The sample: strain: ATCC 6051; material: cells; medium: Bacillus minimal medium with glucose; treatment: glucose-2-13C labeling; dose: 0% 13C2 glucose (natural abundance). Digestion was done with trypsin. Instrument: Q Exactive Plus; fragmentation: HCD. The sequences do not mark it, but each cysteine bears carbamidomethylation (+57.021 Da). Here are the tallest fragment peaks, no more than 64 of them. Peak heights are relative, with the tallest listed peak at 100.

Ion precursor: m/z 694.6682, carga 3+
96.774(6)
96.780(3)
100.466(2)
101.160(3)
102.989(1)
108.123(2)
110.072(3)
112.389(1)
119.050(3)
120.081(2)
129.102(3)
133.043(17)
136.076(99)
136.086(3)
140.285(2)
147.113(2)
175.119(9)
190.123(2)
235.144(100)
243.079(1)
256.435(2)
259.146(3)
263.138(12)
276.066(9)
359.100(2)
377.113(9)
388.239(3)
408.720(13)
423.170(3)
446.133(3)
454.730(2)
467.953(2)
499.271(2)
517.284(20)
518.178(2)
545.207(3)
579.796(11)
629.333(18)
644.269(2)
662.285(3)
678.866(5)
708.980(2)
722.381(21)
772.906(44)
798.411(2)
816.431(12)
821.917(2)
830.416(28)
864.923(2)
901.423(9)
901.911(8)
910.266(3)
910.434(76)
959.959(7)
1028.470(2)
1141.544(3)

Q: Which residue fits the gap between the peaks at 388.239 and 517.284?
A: Gap: 129.045 | Match: glutamate (E) | Residue mass: 129.043

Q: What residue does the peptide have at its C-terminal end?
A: R, that is, arginine.

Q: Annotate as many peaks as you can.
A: 175.119 -> y1; 388.239 -> y3; 517.284 -> y4; 259.146 -> y4(2+); 816.431 -> y7; 408.720 -> y7(2+); 579.796 -> y10(2+); 629.333 -> y11(2+); 678.866 -> y12(2+); 722.381 -> y13(2+); 772.906 -> y14(2+); 830.416 -> y15(2+); 910.434 -> y16(2+); 263.138 -> b2; 423.170 -> b3; 499.271 -> y4-H2O; 1028.470 -> y9-NH3; 901.423 -> y16-H2O(2+); 235.144 -> a2; 276.066 -> internal CD; 359.100 -> internal CDT-H2O; 377.113 -> internal CDT; 133.043 -> Imm-C(cam); 136.076 -> Imm-Y

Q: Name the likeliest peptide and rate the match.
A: YVCDTSVVLNDALDEGRR
Certainty: secure, 99%

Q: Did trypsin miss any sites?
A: 1, namely after R17.

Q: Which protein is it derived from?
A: Adenylosuccinate synthetase (purA, P29726, Bacillus subtilis), residues 199 to 216.